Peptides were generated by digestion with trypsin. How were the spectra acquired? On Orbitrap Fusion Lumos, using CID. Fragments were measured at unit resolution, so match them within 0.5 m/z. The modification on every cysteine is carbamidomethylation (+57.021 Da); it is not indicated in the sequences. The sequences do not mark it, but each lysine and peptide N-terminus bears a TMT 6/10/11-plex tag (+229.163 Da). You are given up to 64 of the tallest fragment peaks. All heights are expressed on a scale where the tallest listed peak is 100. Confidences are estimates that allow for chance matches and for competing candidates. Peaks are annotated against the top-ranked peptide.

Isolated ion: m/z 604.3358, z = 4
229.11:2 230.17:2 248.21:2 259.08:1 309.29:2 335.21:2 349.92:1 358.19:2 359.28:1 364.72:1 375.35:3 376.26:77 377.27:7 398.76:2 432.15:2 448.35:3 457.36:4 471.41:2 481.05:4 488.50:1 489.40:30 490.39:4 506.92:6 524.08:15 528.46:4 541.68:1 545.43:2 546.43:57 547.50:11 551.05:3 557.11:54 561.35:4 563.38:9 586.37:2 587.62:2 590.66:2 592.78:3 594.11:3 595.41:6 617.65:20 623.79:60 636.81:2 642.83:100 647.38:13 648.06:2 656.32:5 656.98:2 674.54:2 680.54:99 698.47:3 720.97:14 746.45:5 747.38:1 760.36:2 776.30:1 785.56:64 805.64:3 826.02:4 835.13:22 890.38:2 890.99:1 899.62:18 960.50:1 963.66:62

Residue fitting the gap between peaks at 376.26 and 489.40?
They sit 113.14 apart, and that matches leucine or isoleucine (L/I) (residue mass 113.08).

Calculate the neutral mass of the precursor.
2413.314 Da; that is (m/z − 1.00728) times 4.

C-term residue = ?
The residue is lysine (K).

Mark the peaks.
376.26: y1, 785.56: b13(2+), 963.66: b17(2+), 546.43: y3, 489.40: y2, 835.13: b14(2+), 899.62: b15(2+), 720.97: b12(2+), 647.38: b11-H2O(2+), 547.50: y3 M+1, 563.38: b9(2+), 377.27: y1 M+1, 506.92: b8(2+), 746.45: y5, 656.32: b11(2+), 826.02: b14-H2O(2+), 528.46: y3-H2O, 490.39: y2 M+1, 457.36: b7(2+), 747.38: y5 M+1

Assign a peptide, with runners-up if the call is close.
ESSHSGVVLSVEEVEAGLK (0.99)

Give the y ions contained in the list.
y1, y2, y3 and y5.

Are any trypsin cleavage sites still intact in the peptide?
It has none.

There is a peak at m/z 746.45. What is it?
Peak at m/z 746.45, assigned y5: the last 5 residues (EAGLK), charge 1+.

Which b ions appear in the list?
b7, b8, b9, b11, b12, b13, b14, b15 and b17.